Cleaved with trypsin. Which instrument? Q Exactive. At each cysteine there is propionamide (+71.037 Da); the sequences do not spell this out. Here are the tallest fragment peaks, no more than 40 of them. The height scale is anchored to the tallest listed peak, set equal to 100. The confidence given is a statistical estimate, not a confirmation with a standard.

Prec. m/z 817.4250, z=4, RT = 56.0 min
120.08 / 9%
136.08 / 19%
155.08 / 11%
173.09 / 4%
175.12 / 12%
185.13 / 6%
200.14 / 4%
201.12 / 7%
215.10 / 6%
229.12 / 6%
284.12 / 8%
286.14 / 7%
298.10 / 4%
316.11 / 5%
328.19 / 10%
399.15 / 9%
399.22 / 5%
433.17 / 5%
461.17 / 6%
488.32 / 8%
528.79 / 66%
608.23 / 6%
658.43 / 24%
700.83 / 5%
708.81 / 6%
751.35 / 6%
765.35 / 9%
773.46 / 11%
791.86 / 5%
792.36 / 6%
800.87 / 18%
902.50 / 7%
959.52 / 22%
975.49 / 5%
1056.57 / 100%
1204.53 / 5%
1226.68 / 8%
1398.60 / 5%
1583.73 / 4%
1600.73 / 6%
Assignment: EADYFLQEHAPDIAIVDLGLPGEDGLSLIR, probability 90%
Mass error: +6.2 ppm; Bonds covered: 13 of 29; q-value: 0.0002; Neutral mass: 3265.671 Da; Order taken from the database: E1-D3, Y4-A10, P11-D12, I15-L18, G19-L20, G25-L26, S27-I29
Explained peaks:
- y1, 175.12
- y4, 488.32
- y6, 658.43
- y7, 773.46
- y8, 902.50
- y9, 959.52
- y10, 1056.57
- y10(2+), 528.79
- y12, 1226.68
- b3, 316.11
- b10, 1204.53
- b12(2+), 708.81
- b13(2+), 765.35
- b14, 1600.73
- b14(2+), 800.87
- b3-H2O, 298.10
- b4-H2O, 461.17
- b5-H2O, 608.23
- b12-H2O, 1398.60
- b14-H2O(2+), 791.86
- a2, 173.09
- int PG, 155.08
- int IA, 185.13
- int LS, 201.12
- int VD, 215.10
- int DI, 229.12
- int APD, 284.12
- int DLG, 286.14
- int IVD, 328.19
- int PGED, 399.15
- int AIVD, 399.22
- F immonium, 120.08
- Y immonium, 136.08
- b14-H2O(2+) iso1, 792.36